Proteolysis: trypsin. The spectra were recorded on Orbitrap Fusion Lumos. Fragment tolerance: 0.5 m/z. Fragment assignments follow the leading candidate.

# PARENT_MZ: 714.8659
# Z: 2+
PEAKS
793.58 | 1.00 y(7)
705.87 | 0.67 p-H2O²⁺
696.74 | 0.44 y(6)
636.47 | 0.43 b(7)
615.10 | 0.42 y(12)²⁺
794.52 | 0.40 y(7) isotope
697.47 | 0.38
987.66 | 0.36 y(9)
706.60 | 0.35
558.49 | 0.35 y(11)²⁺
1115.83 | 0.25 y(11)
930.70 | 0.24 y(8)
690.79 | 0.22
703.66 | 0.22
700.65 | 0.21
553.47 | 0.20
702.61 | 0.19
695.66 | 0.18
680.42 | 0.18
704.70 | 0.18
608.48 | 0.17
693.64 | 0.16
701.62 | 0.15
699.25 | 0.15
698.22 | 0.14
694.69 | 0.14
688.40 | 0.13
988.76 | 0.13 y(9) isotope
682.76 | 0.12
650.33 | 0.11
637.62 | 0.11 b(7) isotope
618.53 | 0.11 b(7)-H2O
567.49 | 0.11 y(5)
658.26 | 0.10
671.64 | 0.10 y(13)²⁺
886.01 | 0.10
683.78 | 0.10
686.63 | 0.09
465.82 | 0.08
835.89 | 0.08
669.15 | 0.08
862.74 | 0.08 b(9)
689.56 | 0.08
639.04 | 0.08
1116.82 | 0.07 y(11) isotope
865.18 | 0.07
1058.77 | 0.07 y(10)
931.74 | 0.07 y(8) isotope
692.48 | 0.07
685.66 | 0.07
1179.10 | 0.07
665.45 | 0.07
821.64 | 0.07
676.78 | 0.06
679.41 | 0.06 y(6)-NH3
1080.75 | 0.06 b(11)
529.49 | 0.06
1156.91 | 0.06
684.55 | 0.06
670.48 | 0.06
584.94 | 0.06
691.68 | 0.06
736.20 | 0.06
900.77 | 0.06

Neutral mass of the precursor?
1427.717 Da, where the mass equals 2 times (m/z − 1.00728).

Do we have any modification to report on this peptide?
Negative.

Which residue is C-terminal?
Arginine [R].

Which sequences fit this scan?
SLIGAGHPEFASSR
Estimated probability: 0.99

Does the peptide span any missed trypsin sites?
No missed cleavages.

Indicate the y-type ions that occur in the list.
y5, y6, y7, y8, y9, y10, y11, y12 and y13.

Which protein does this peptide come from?
Ubiquitin carboxyl-terminal hydrolase (SELMODRAFT_86216, D8R6K7), residues 387 to 400; number of other genes with the same peptide: 1.

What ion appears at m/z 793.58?
The peak at m/z 793.58 is assigned to y(7), which represents the last 7 residues (PEFASSR), charge 1+.